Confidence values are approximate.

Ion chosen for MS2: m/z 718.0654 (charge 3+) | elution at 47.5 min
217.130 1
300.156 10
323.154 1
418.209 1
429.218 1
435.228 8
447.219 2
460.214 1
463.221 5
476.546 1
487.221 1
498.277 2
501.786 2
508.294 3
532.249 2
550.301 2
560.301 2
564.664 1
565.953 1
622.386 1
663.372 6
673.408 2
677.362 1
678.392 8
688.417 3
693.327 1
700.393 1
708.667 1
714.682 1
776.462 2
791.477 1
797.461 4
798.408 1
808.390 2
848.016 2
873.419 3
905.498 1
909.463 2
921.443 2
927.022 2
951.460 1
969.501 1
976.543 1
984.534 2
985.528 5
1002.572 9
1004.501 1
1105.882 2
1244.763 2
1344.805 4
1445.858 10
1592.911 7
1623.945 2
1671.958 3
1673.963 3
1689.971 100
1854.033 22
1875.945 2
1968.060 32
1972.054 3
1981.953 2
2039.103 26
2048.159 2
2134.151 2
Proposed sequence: IADYPFTTLKPNLGIVAYR
Reliability: secure
Monoisotopic mass: 2151.1728 Da
Precursor error: +0.7 ppm
Intensity explained: 69%
Bond coverage: 12 of 18
From protein: GTPase Obg (obg, A5FMX0)
Neutral mass: 2151.174 Da
Order not fixed by the main ion series: L9-K10, P11-N12, G14-I15, V16-R19
Fragment assignments: 300.156 (b3), 435.228 (a4), 463.221 (b4), 501.786 (y9^2), 508.294 (y4), 622.386 (y11^2), 678.392 (y6), 791.477 (y7), 808.390 (b7), 927.022 (y16^2), 984.534 (y17^2), 1002.572 (y9), 1004.501 (b9-H2O), 1344.805 (y12), 1445.858 (y13), 1592.911 (y14), 1671.958 (y15-H2O), 1689.971 (y15), 1968.060 (y17), 2039.103 (y18)

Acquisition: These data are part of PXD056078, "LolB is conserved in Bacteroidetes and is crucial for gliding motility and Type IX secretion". The origin of the sample is Flavobacterium johnsoniae. The protein sample was treated with trypsin for digestion. The measurements were made on timsTOF Pro.